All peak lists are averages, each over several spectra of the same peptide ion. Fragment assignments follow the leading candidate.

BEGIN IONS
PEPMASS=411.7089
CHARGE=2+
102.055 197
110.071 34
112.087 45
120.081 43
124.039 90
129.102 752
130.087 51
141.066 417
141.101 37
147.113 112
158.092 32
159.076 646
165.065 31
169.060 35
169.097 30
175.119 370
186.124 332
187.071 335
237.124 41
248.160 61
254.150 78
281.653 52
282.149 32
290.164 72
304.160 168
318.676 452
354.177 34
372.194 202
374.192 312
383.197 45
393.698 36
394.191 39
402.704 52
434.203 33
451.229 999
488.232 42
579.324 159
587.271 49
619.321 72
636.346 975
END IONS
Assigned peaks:
- 175.119: y1
- 304.160: y2
- 451.229: y3
- 579.324: y4
- 290.164: y4²⁺
- 636.346: y5
- 318.676: y5²⁺
- 383.197: y6²⁺
- 187.071: b2
- 158.092: y1-NH3
- 434.203: y3-NH3
- 281.653: y4-NH3²⁺
- 619.321: y5-NH3
- 374.192: y6-H2O²⁺
- 169.060: b2-H2O
- 354.177: b4-H2O
- 159.076: a2
- 402.704: p-H2O²⁺
- 186.124: GK internal
- 102.055: immonium E
- 112.087: immonium R-NH3
- 120.081: immonium F
- 282.149: y4-NH3²⁺ iso1
Possible peptides: {"GEGKFER": "99%"}
Modified residues: none; Chemical formula: C35H55N11O12; Calculated monoisotopic mass: 821.4032 Da; Share of listed intensity explained: 72%; Cleavages seen: 6 of 6; Order taken from the database: none

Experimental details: Sampled organism(s): Escherichia coli. Dissociation method: HCD.